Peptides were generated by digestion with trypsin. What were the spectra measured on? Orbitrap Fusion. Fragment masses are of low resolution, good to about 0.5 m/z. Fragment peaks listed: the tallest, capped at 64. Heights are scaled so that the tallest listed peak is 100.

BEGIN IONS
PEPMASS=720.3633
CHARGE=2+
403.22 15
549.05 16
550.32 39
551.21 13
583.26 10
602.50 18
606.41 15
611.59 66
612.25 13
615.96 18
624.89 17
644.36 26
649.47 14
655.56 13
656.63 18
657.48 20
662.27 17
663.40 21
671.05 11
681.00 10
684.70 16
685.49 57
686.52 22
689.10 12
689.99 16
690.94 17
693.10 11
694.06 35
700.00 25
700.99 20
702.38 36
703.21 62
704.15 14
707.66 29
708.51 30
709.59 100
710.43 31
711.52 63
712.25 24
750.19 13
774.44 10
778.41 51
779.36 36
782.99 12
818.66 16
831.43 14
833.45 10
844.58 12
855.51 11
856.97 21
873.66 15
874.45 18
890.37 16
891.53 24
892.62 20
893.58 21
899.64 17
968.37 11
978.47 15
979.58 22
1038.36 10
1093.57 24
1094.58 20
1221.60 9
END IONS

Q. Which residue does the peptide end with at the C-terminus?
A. It is arginine (R).

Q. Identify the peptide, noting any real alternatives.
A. {"AFQDSIDIFVER": "confident"}

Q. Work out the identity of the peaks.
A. 403.22 y3, 550.32 y4, 551.21 y4 M+1, 611.59 y10++, 644.36 b6-H2O, 662.27 b6, 663.40 y5, 711.52 precursor-H2O++, 778.41 y6, 874.45 y7-NH3, 890.37 b8, 891.53 y7, 978.47 y8, 1093.57 y9, 1094.58 y9 M+1, 1221.60 y10

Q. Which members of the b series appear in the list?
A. b6 and b8.